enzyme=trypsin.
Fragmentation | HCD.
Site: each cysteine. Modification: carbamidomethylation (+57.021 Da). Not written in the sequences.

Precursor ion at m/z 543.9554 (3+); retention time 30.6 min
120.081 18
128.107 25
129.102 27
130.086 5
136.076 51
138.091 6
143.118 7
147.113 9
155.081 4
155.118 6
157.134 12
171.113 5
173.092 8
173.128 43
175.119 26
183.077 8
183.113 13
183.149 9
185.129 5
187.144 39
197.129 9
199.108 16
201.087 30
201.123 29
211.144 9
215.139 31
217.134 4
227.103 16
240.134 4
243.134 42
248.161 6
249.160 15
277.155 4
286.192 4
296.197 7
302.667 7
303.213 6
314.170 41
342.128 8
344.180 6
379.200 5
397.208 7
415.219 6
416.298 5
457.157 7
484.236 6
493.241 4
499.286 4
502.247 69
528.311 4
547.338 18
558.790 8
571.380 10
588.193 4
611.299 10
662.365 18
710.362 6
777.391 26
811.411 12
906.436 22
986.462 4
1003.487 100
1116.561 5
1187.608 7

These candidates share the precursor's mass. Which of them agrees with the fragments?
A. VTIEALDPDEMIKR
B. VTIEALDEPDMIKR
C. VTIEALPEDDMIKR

Answer: C (VTIEALPEDDMIKR).

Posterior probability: 0.99
Ion assignments:
157.13 → internal AL-CO
173.09 → internal EA-CO
173.13 → a2
175.12 → y1
183.08 → internal EA-H2O
183.11 → b2-H2O
183.15 → internal LP-CO
185.13 → internal AL
187.14 → internal TI-CO
197.13 → internal TI-H2O
199.11 → internal PE-CO
201.09 → internal EA
201.12 → b2
211.14 → internal LP
215.14 → internal TI
227.10 → internal PE
243.13 → internal IE
296.20 → b3-H2O
303.21 → y2
314.17 → internal IEA
342.13 → internal PED
344.18 → internal TIE
415.22 → internal TIEA
416.30 → y3
457.16 → internal PEDD
493.24 → y8-H2O^2
502.25 → y8^2
547.34 → y4
558.79 → y9^2
588.19 → internal PEDDM
662.37 → y5
777.39 → y6
906.44 → y7
986.46 → y8-NH3
1003.49 → y8
1116.56 → y9
1187.61 → y10